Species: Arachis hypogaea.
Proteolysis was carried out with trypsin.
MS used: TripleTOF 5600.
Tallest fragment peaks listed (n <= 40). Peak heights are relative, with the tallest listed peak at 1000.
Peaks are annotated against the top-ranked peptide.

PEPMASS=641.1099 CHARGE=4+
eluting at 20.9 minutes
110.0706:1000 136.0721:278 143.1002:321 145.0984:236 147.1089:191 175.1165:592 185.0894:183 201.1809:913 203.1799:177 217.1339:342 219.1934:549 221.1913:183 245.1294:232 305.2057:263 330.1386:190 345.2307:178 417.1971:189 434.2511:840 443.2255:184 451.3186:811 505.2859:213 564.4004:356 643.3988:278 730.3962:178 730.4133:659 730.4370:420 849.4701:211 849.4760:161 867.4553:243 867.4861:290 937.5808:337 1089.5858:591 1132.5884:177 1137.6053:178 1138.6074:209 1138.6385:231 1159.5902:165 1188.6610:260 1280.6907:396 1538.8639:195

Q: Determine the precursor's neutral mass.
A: 2560.410 Da [(m/z − 1.00728) × 4].

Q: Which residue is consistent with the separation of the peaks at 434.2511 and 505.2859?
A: The match is alanine (A): gap 71.0348, residue mass 71.0371.

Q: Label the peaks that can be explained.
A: y1 (175.12); y5 (643.40); y6 (730.41); y7 (867.49); y10 (1138.61); b1 (434.25); b2 (505.29); b3 (937.58); b8 (1538.86); b15(2+) (1137.61); y7-H2O (849.47); internal SQN (330.14); Imm-H (110.07)

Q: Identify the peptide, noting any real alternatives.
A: (itraq8)-EAK(itraq8)PFIEDGVHSQNLIR
Confidence: 0.99
Alternatives: none

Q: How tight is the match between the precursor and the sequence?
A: m/z calculated: 641.1129. Resulting error: -4.6 ppm.

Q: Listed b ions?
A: b1, b2, b3, b8 and b15.

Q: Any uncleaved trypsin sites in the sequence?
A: No missed sites.

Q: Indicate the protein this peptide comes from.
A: 3-hydroxy-3-methylglutaryl coenzyme A reductase (Ahy_A07g031576, A0A445C4E1), residues 742 to 758; number of other genes with the same peptide: 1.